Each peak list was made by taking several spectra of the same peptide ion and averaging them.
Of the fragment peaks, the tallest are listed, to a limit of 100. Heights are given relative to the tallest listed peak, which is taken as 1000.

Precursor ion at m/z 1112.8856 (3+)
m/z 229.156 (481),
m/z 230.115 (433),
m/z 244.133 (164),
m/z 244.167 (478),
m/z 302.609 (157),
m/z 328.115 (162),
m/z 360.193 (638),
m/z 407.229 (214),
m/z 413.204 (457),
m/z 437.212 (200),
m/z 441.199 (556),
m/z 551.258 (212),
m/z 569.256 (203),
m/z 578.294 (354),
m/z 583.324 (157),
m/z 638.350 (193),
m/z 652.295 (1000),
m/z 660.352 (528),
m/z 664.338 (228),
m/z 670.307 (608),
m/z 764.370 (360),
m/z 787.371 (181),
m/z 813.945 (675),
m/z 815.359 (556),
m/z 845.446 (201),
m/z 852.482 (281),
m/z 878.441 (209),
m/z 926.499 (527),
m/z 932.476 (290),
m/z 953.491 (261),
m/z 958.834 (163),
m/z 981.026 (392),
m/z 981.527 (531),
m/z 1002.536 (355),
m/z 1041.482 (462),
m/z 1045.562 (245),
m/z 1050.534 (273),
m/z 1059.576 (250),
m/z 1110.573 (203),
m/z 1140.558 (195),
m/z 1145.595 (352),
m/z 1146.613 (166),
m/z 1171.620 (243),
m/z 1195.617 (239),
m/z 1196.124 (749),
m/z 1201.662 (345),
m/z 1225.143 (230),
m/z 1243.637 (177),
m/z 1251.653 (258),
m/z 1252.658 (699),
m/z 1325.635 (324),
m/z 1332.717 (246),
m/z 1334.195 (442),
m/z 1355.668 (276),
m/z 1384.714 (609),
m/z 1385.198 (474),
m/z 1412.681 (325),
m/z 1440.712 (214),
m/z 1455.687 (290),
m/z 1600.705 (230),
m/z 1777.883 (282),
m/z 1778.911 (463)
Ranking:
* Q[Gln->pyro-Glu]TDLQTYLTAN[Deamidated]TPKPLLEGQVNYWGNYPK (prob. 99%)
Modifications: cyclisation to pyroglutamate on Q1 and deamidation on N11; Chemical formula: C153H226N36O48; Theoretical neutral mass: 3335.6350 Da; Backbone bonds with an ion: 16 of 28; Protein match: Formate dehydrogenase-O major subunit (fdoG, P32176); Location: 475-503
Matched peaks: {"int QT": 230.115, "y2": 244.167, "b3": 328.115, "y3": 407.229, "a4": 413.204, "b4": 441.199, "b5-H2O": 551.258, "b5": 569.256, "y5": 578.294, "int PLLEGQ": 638.350, "b6-H2O": 652.295, "b6": 670.307, "y6": 764.370, "b7-H2O": 815.359, "y16(2+)": 953.491, "y8": 1041.482, "y9": 1140.558, "y20(2+)": 1145.595, "y21(2+)": 1196.124, "y22-H2O(2+)": 1243.637, "y22(2+)": 1252.658, "y11": 1325.635, "y23(2+)": 1334.195, "y24(2+)": 1384.714, "y24(2+) iso1": 1385.198, "y15": 1777.883, "y15 iso1": 1778.911}

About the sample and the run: The sample was prepared from Escherichia coli. Note that fragmentation was by HCD.